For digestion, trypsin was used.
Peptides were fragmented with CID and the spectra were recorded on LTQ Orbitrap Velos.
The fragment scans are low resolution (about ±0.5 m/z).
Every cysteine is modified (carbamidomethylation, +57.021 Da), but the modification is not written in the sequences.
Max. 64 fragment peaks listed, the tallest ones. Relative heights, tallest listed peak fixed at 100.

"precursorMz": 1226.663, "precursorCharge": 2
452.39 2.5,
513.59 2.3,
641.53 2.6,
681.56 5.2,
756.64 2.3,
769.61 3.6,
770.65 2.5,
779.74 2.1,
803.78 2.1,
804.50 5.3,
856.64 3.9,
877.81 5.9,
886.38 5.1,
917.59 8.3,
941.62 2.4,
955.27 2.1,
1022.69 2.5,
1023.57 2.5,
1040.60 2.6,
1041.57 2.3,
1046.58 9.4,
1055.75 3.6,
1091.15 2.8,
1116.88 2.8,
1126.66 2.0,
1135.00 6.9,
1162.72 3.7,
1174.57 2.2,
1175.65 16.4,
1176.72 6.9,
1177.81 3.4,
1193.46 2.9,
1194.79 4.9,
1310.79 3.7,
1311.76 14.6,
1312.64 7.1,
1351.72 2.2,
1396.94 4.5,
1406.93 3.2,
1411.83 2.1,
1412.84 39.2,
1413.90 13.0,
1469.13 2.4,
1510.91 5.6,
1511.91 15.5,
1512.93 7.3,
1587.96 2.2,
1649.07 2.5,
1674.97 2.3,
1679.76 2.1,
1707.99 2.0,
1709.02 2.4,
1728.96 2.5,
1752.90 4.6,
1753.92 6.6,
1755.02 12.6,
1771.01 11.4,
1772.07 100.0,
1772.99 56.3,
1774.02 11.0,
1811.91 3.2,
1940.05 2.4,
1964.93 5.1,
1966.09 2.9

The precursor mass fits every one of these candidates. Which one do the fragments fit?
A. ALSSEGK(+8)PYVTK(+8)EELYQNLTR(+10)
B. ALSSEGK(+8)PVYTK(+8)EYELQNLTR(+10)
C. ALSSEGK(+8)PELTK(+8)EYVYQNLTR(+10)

Answer: A (ALSSEGK(+8)PYVTK(+8)EELYQNLTR(+10)). Matched b and y ions: 23 for A, 18 for B and 13 for C.

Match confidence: near certain, 99%
Fragment matches:
y5: 641.53
y6: 804.50
y7: 917.59
y8: 1046.58
y9: 1175.65
y10: 1311.76
y11: 1412.84
y12: 1511.91
y12++: 756.64
y13: 1674.97
y14: 1772.07
y18++: 1091.15
b7: 681.56
b9: 941.62
b10: 1040.60
b13: 1406.93
b15: 1649.07
b16: 1811.91
b17: 1940.05
y14-H2O: 1753.92
y14-NH3: 1755.02
b10-H2O: 1022.69
b10-NH3: 1023.57
y9 M+1: 1176.72
y10 M+1: 1312.64
y11 M+1: 1413.90
y12 M+1: 1512.93
y14 M+1: 1772.99